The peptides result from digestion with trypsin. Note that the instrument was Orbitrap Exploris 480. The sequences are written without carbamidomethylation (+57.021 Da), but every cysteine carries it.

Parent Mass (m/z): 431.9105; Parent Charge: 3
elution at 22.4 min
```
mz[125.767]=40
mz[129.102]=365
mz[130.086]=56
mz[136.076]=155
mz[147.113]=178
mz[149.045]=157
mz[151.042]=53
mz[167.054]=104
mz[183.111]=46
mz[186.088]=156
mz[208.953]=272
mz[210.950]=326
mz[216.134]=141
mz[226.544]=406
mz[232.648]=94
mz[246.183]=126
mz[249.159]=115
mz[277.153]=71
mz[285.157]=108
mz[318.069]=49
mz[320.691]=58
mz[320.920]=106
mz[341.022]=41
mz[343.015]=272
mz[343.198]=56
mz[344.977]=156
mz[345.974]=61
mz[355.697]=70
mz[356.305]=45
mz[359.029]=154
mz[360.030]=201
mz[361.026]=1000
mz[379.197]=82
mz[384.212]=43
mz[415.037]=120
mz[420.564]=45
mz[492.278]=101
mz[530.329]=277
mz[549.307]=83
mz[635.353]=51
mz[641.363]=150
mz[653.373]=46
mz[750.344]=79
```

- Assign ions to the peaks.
  129.102 y1-H2O
130.086 y1-NH3
136.076 imm(Y)
147.113 y1
216.134 b2
246.183 y2
285.157 internal-VAN
343.198 y3-NH3
379.197 b3
492.278 b4
530.329 y5
549.307 b5
641.363 y6-NH3

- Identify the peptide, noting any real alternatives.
  SKYIGSQVANVK
Estimated confidence: almost certain, 99%

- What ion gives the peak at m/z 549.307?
  The identity of the m/z 549.307 peak is b5: the first 5 residues (SKYIG), charge 1+.

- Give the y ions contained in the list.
  y1, y2 and y5.